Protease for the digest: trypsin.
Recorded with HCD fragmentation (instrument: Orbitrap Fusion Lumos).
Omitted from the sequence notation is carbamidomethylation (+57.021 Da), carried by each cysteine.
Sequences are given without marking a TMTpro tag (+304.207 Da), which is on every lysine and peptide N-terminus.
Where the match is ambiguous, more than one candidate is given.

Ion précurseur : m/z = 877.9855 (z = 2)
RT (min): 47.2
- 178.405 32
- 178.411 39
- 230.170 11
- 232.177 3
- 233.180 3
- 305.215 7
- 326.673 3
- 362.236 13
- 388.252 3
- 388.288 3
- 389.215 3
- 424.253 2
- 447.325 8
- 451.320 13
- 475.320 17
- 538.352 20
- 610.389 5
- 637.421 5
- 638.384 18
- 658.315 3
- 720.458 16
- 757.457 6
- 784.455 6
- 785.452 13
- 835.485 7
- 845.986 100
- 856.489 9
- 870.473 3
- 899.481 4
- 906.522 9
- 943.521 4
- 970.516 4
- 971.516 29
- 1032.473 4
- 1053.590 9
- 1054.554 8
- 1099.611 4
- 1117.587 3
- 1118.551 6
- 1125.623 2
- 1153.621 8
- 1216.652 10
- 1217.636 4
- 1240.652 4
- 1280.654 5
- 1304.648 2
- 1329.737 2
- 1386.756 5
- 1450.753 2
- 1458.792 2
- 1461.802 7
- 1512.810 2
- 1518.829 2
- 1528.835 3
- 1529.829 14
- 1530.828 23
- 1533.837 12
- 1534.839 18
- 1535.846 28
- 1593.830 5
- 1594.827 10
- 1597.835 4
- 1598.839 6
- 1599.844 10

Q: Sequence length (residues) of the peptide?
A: Number of residues: 10.

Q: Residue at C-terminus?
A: Lysine [K].

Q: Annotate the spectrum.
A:
mz,ion
451.320,y1 +K
538.352,y2 +S
637.421,y3 +V
784.455,y4 +M[Oxidation]
899.481,y5 +D
970.516,y6 +A
1117.587,y7 +F
1280.654,y8 +Y
362.236,b1 +G
475.320,b2 +I
638.384,b3 +Y
785.452,b4 +F
856.489,b5 +A
971.516,b6 +D
1118.551,b7 +M[Oxidation]
1304.648,b9 +VS
720.458,y4-CH4SO
835.485,y5-CH4SO
906.522,y6-CH4SO
1053.590,y7-CH4SO
1216.652,y8-CH4SO
1329.737,y9-CH4SO
1054.554,b7-CH4SO
1153.621,b8-CH4SO
1240.652,b9-CH4SO
447.325,a2
610.389,a3
757.457,a4
943.521,a6
845.986,precursor-CH4SO++
305.215,tag ion

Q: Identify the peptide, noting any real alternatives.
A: {"GIYFADM[Oxidation]VSK": "99%"}

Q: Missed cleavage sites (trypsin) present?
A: Zero.

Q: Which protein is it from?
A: Poly [ADP-ribose] polymerase 1 (PARP1, P09874), residues 894 to 903.